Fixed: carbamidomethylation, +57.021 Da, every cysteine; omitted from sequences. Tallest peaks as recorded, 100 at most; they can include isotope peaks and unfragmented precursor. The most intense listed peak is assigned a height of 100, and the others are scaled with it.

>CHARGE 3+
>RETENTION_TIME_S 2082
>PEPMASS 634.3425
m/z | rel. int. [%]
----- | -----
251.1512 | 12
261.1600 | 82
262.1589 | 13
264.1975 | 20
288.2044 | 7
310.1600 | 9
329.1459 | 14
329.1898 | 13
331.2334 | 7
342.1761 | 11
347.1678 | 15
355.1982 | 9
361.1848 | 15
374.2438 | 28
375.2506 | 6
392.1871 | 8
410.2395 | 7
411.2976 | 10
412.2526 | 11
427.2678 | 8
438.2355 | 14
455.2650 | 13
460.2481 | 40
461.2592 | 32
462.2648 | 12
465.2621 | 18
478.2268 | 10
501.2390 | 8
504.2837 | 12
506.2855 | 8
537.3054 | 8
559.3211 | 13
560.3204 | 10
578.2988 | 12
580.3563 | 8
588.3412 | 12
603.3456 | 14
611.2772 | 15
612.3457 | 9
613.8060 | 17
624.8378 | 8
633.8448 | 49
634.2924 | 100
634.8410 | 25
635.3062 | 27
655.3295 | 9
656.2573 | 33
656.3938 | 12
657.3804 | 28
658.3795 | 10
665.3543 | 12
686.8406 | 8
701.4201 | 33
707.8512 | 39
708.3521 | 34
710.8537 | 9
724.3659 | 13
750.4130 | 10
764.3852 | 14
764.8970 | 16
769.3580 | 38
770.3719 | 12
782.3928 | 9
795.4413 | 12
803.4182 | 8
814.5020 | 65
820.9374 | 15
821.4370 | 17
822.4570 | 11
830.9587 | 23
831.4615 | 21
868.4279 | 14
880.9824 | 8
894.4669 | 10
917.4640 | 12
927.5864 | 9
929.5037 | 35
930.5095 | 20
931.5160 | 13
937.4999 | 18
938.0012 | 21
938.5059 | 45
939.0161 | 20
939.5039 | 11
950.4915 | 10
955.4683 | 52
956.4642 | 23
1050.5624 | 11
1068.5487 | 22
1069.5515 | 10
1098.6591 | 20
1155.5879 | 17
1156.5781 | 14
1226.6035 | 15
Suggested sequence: LFLLSTASISVLGHDGDR
Estimated probability: 0.99
Elemental formula: C84H137N23O27; Monoisotopic mass: 1900.0054 Da; Mass error: +0.1 ppm; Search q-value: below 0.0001; Observed mass: 1900.006 Da
Marked peaks: 347.1678 -> y3 | 769.3580 -> y7 | 868.4279 -> y8 | 955.4683 -> y9 | 478.2268 -> y9 2+ | 1068.5487 -> y10 | 1155.5879 -> y11 | 578.2988 -> y11 2+ | 1226.6035 -> y12 | 613.8060 -> y12 2+ | 707.8512 -> y14 2+ | 764.3852 -> y15 2+ | 820.9374 -> y16 2+ | 894.4669 -> y17 2+ | 261.1600 -> b2 | 374.2438 -> b3 | 655.3295 -> y13-H2O 2+ | 375.2506 -> b3 M+1 | 708.3521 -> y14 2+ M+1 | 821.4370 -> y16 2+ M+1 | 956.4642 -> y9 M+1 | 1069.5515 -> y10 M+1
Further peaks fit a co-eluting peptide: GLGNILLEQALK (2+, m/z 634.88): 331.2334 -> y3 | 342.1761 -> b4 | 455.2650 -> b5 | 701.4201 -> y6 | 814.5020 -> y7 | 927.5864 -> y8 | 1098.6591 -> y10

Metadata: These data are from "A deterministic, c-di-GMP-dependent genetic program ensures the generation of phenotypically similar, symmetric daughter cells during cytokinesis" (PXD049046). The sample was taken from Myxococcus xanthus. Recorded for this sample: material: cells; treatment: biotin 100 µM and cephalexin 35 µg/ml; time: 4 h; medium: 1% CTT liquid medium; extract: streptavidin enrichment of biotinylated proteins, on-bead tryptic digest. The protease here was trypsin. Which instrument and fragmentation? Orbitrap Exploris 480 and HCD.